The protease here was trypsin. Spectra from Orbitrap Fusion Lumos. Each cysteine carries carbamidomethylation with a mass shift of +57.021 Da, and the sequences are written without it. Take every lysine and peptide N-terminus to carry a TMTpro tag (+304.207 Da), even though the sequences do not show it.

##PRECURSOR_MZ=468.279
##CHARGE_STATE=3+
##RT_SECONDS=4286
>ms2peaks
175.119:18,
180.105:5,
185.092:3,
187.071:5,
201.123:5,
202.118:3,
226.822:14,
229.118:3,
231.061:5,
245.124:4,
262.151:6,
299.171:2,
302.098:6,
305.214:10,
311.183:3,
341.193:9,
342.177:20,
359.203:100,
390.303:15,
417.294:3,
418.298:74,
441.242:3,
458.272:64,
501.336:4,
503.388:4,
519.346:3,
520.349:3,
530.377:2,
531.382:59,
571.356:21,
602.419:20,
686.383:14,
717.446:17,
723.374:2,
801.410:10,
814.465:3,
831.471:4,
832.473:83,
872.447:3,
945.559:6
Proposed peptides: {"LLADDIVPSR": 0.99}
Molecular formula: C56[13C]7H108N14[15N]2O19 | Monoisotopic mass: 1401.8152 Da | Bond coverage: 9 of 9 | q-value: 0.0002 | Neutral mass: 1401.815 Da
Marked peaks: 175.119 y1+, 180.105 y3++, 185.092 int PS, 187.071 int AD, 201.123 int DI-CO, 229.118 int DI, 231.061 int DD, 245.124 y2-NH3+, 262.151 y2+, 302.098 int ADD, 305.214 cleaved tag, 341.193 y3-H2O+, 342.177 y3-NH3+, 359.203 y3+, 390.303 a1+, 418.298 b1+, 441.242 y4-NH3+, 458.272 y4+, 503.388 a2+, 531.382 b2+, 571.356 y5+, 602.419 b3+, 686.383 y6+, 717.446 b4+, 801.410 y7+, 814.465 b5-H2O+, 832.473 b5+, 872.447 y8+, 945.559 b6+